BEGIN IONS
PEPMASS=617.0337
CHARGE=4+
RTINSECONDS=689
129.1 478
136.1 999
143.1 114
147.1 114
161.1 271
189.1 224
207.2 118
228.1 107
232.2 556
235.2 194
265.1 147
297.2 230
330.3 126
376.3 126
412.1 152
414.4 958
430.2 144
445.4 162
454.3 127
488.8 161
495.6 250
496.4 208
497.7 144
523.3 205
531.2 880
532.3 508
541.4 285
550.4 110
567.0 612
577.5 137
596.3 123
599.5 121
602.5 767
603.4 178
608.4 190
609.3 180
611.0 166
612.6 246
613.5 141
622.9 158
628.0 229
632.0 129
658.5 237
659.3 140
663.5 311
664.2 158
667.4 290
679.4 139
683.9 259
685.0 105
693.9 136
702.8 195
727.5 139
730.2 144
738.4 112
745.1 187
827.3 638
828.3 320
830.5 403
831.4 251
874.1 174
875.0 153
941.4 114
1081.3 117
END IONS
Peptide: EYHPHSSSSSYAAAYPAKPSN(+0.98)GR
Estimated probability: 98%
Other candidates: nothing close
PTMs: deamidation on N21; Monoisotopic mass: 2464.1044 Da; Mass error: +0.5 ppm; Intensity explained: 55%; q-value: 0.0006; From protein: QKR58E-1 (qkr58E-1, O44435); Location: 333-355; Species: Drosophila melanogaster; Observed mass: 2464.106 Da
Matched peaks:
  136.1 Imm-Y
  232.2 y2
  265.1 a2
  330.3 y6^2 or y3-NH3
  376.3 b6^2
  412.1 b3-H2O
  414.4 y8^2
  430.2 b3
  445.4 b12^3
  531.2 y5
  550.4 b10^2
  567.0 y11^2
  602.5 y12^2
  612.6 precursor-H2O^4
  622.9 b11-H2O^2
  632.0 b11^2
  658.5 b12-H2O^2
  664.2 b5
  667.4 b12^2
  683.9 y13^2
  693.9 b13-H2O^2
  702.8 b13^2
  727.5 y14^2
  730.2 y7
  738.4 b14^2
  827.3 y8
  828.3 y8 M+1

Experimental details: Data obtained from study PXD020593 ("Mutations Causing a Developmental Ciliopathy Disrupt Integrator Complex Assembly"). Organisms in this study: Drosophila melanogaster and Homo sapiens. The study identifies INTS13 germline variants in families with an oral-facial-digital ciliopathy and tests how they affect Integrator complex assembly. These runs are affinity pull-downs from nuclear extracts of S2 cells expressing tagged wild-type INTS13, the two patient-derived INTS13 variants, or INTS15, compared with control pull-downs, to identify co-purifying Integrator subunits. The digestion used trypsin. Spectrometer: Orbitrap Fusion. MS2 resolution: low (0.5 m/z tolerance).